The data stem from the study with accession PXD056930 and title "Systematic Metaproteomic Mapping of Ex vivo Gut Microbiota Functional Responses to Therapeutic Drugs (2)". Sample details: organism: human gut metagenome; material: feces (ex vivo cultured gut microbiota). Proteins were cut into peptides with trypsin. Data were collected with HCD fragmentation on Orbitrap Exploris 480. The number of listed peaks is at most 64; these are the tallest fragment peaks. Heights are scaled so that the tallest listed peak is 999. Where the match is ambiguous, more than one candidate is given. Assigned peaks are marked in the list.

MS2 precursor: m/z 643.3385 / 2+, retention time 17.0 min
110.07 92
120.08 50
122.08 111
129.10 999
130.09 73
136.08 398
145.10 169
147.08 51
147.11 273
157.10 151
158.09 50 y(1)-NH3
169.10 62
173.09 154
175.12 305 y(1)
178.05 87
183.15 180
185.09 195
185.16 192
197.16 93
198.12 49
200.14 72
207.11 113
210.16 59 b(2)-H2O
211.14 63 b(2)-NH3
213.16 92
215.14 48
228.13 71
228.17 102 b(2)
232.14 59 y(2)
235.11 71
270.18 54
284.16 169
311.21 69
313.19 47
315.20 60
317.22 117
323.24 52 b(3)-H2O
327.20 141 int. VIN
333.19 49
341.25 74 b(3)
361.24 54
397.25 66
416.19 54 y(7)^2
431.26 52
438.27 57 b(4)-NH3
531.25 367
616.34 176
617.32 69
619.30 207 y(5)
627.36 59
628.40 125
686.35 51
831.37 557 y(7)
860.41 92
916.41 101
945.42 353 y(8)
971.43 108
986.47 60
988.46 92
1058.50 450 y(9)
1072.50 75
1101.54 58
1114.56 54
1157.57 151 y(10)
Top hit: KVINPDNC(cam)LGR
Estimated probability: 99%
Next best: -
Modifications: carbamidomethylation on C8; Chemical formula: C53H92N18O17S; Calculated mass: 1284.6609 Da; Measured neutral mass: 1284.662 Da; Residues the ladder does not order: P5-D6, N7-L9